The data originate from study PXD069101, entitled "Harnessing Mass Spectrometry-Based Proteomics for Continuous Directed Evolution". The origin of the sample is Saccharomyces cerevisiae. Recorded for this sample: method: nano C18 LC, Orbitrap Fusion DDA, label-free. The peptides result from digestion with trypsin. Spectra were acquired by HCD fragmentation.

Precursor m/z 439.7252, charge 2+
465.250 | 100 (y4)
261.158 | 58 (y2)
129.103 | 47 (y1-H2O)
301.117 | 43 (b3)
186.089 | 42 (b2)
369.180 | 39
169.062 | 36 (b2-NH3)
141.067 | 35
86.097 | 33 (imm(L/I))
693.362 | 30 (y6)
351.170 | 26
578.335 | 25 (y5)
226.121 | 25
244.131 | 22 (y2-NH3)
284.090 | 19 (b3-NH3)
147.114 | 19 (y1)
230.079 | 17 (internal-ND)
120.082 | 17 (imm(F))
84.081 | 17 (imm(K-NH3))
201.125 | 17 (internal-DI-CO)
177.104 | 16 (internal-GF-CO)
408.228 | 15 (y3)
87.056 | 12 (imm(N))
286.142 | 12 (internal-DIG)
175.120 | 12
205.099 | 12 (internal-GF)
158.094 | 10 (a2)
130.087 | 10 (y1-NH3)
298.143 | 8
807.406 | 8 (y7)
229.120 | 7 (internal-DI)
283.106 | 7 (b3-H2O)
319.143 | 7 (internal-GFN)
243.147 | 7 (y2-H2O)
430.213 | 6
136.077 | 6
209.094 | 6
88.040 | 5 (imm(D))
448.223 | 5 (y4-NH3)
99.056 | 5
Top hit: ANDIGFNK - secure
Calculated monoisotopic mass: 877.4294 Da; Error: +7.4 ppm; Share of listed intensity explained: 80%; Backbone bonds with an ion: 7 of 7; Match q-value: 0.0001; Species: Saccharomyces cerevisiae; Observed mass: 877.436 Da